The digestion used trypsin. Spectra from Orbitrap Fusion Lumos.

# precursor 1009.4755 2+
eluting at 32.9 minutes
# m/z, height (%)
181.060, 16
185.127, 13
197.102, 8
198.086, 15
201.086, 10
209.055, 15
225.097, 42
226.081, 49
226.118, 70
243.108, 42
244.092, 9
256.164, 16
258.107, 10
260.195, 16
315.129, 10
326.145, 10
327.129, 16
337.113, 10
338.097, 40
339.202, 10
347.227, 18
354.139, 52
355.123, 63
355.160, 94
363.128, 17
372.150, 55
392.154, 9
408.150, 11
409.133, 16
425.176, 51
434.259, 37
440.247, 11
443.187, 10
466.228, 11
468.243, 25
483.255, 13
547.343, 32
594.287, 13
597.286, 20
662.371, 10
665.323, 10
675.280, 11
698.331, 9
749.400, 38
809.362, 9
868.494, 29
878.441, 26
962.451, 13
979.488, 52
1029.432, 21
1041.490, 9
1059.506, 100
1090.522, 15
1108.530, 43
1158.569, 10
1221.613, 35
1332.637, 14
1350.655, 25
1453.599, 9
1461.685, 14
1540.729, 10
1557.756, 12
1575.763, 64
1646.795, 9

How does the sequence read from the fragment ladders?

For the precursor at m/z 1009.4755 in charge state 2+, the neutral mass is 2016.936 Da.

With water plus a proton (19.018) as the starting point, the y ladder from the C-terminus reads:
y2 260.195: +241.177 = maybe K + L/I; order not shown
y3 347.227: +87.032 = S
y4 434.259: +87.032 = S
y5 547.343: +113.084 = L/I
y6 662.371: +115.028 = D
y7 749.400: +87.029 = S
y8 878.441: +129.041 = E
y9 979.488: +101.047 = T
y10 1108.530: +129.042 = E
y11 1221.613: +113.083 = L/I
y12 1350.655: +129.042 = E
y14 1575.763: +225.108 = maybe P + Q; order not shown
y15 1646.795: +71.032 = A
Remainder from the last y ion to MH+: 371.15 = a gap (residues unknown)

b series (read from the N-terminus; start 1.007, a proton):
b2 243.108: +242.101 = maybe N + Q; order not shown
b3 372.150: +129.042 = E
b4 443.187: +71.037 = A

These singly charged ions give only part of the sequence: <gap 242.101>EA<gap 225.108>ELETESDLSS<gap 241.177>. Any L could be I.

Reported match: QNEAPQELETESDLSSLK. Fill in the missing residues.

242.101: QN, 242.102 by calculation
225.108: PQ, 225.111 by calculation
241.177: LK, 241.179 by calculation
Peptide mass: 2016.949 Da (calculated).

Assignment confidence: 0.99
Assigned peaks:
mz,ion
260.195,y2
347.227,y3
434.259,y4
547.343,y5
662.371,y6
749.400,y7
878.441,y8
979.488,y9
1108.530,y10
1221.613,y11
1350.655,y12
1575.763,y14
1646.795,y15
243.108,b2
372.150,b3
443.187,b4
1090.522,y10-H2O
1332.637,y12-H2O
1461.685,y13-NH3
1557.756,y14-H2O
225.097,b2-H2O
226.081,b2-NH3
354.139,b3-H2O
355.123,b3-NH3
425.176,b4-H2O
1453.599,b13-H2O
201.086,EA internal
226.118,PQ internal
244.092,NE internal
258.107,QE internal
315.129,NEA internal
355.160,PQE internal
468.243,PQEL internal
597.286,PQELE internal
698.331,PQELET internal